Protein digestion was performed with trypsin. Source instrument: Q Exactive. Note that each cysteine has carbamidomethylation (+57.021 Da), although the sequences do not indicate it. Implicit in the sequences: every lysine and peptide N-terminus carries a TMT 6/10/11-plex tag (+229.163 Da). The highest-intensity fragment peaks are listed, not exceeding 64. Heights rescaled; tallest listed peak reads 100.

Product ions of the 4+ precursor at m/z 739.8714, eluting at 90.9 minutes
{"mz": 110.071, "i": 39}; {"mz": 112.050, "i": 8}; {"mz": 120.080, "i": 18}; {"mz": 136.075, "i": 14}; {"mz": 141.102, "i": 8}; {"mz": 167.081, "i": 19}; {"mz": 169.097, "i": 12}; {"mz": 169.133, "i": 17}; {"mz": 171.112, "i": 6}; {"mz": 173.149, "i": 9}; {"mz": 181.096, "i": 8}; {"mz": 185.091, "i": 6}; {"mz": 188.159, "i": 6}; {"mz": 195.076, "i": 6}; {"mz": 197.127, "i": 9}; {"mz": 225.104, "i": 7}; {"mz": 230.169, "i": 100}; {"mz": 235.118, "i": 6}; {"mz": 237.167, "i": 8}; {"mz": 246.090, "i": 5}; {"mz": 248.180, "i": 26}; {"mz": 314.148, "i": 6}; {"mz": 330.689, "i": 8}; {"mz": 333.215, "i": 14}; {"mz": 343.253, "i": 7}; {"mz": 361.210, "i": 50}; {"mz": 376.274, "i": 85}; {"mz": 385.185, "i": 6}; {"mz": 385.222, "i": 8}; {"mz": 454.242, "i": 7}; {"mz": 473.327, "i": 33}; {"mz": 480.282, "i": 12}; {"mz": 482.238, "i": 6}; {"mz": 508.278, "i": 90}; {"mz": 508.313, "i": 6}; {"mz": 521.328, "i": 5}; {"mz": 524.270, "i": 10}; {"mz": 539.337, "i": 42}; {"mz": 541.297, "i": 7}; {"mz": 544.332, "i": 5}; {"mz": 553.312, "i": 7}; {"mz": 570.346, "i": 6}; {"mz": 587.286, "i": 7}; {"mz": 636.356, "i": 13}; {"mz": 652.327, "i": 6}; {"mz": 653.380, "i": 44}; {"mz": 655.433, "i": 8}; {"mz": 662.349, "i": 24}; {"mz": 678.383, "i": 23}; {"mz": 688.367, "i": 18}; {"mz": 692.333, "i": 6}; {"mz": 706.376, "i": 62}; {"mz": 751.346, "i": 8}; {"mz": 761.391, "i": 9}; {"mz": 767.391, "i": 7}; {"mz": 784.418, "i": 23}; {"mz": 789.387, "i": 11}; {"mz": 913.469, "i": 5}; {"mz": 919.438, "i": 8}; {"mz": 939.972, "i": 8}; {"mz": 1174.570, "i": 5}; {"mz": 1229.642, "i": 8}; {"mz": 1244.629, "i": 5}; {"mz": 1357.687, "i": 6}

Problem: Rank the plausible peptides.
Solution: MFPTPPSLEQHPAFS[Phospho]PVMNYK (high)

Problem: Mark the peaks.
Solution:
376.27,y1
539.34,y2
653.38,y3
784.42,y4
361.21,b1
508.28,b2
706.38,b4
1229.64,b9
1357.69,b10
521.33,y2-H2O
636.36,y3-NH3
767.39,y4-NH3
688.37,b4-H2O
939.97,b15-H3PO4++
333.22,a1
480.28,a2
678.38,a4
141.10,internal PA-CO
167.08,internal PS-H2O
169.10,internal PA
169.13,internal PV-CO
185.09,internal PS
197.13,internal PV
235.12,internal HP
246.09,internal MN
524.27,internal PPSLE
652.33,internal PPSLEQ
692.33,internal PSLEQH
110.07,immonium H
120.08,immonium F
136.08,immonium Y
230.17,cleaved tag

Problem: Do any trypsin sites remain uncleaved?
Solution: There are none.